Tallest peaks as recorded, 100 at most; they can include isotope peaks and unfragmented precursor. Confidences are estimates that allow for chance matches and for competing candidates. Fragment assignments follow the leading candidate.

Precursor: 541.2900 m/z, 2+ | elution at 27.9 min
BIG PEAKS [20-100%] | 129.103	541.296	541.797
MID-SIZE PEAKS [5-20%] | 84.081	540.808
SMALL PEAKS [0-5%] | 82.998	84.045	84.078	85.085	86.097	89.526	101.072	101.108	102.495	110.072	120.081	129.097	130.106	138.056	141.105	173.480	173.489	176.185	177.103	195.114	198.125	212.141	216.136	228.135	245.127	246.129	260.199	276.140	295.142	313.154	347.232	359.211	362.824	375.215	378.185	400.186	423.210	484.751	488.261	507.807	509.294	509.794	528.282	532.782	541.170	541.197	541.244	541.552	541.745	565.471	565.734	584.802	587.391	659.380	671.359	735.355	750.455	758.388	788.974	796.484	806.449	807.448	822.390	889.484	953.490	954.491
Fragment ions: 541.296: precursor++; 541.797: precursor++ 13C; 84.081: K-NH3 immonium; 806.449: y7; 659.380: y6; 212.141: b2-CH4SO; 86.097: L/I immonium; 953.490: y8; 509.294: precursor-CH4SO++; 84.045: Q-NH3 immonium; 313.154: int. PSQ; 101.072: Q immonium; 347.232: y3; 822.390: b7; 889.484: y8-CH4SO; 295.142: int. PSQ-H2O; 276.140: b2; 509.794: precursor-CH4SO++ 13C; 532.782: precursor-NH3++; 101.108: a1; 735.355: b6; 400.186: int. PSQS; 954.491: y8 13C; 260.199: y2; 528.282: int. PSQSK; 85.085: K-NH3 immonium 13C; 758.388: b7-CH4SO; 671.359: b6-CH4SO; 423.210: b3; 807.448: y7 13C; 120.081: F immonium; 359.211: b3-CH4SO
Match: KM[+15.9949]FPSQSKL, 0.99
Modifications: oxidation on M2 | Formula: C48H80N12O14S | Monoisotopic mass: 1080.5638 Da | Mass error: +1.6 ppm | Share of listed intensity explained: 72% | From protein: Zinc finger protein 770 (ZNF770, Q6IQ21) | Position in protein: 167-175 | Precursor neutral mass: 1080.565 Da | Stretches of unproven order: P4-Q6, K8-L9

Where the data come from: This one is from Homo sapiens. Conditions of this sample: run type: fraction series; strain: SK-N-MC expressing HLA-A*02:01; material: cells; health: Ewing sarcoma; treatment: interferon gamma; dose: 100 IU/mL; time: 24 h; extract: HLA class I peptides (bb7.2 immunoprecipitation); fraction: 6. The peptides were analyzed without enzymatic digestion. Which instrument and fragmentation? Orbitrap Fusion and HCD.